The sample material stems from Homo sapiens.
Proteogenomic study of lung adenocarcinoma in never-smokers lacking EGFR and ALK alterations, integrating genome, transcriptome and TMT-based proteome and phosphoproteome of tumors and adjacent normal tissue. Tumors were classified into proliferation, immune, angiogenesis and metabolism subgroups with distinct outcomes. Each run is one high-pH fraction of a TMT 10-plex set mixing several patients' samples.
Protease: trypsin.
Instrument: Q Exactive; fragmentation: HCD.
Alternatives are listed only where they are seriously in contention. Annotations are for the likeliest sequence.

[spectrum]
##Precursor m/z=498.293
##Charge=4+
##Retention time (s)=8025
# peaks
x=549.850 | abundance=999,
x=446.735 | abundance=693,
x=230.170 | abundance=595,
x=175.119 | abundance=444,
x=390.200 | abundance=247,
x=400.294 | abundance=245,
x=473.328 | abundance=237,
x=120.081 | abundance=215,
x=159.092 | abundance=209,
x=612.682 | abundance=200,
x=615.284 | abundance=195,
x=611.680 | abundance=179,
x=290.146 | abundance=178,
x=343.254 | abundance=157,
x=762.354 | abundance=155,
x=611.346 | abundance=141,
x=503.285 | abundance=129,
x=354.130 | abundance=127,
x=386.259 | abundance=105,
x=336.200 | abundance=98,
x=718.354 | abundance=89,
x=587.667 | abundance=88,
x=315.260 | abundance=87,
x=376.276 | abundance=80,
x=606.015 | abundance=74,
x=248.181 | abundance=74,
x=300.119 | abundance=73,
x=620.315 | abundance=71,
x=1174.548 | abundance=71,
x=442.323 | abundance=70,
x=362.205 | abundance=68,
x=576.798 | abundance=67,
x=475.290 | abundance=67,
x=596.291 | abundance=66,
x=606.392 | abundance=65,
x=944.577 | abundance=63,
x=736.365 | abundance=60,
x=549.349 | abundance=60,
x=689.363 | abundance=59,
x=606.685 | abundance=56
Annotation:
120.08,imm F
175.12,y1
230.17,cleaved tag
290.15,y2
300.12,int(PSD)
315.26,a1
343.25,b1
400.29,b3^2+
442.32,b2
446.74,y7^2+
549.85,b6^2+
596.29,y10^2+
606.02,b12^3+
606.39,b7^2+
615.28,y5-NH3
762.35,y6-NH3
1174.55,y10-NH3
Suggested sequence: (tmt)-IVK(tmt)PSDIFGREDR (0.99)
Formula: C83[13C]8H150N22[15N]2O25
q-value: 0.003
Protein match: NADH dehydrogenase [ubiquinone] 1 alpha subcomplex subunit 9, mitochondrial (NDUFA9, Q16795)
Protein positions: 200-212
Precursor neutral mass: 1989.143 Da
Order taken from the database: P4-D6, F8-E11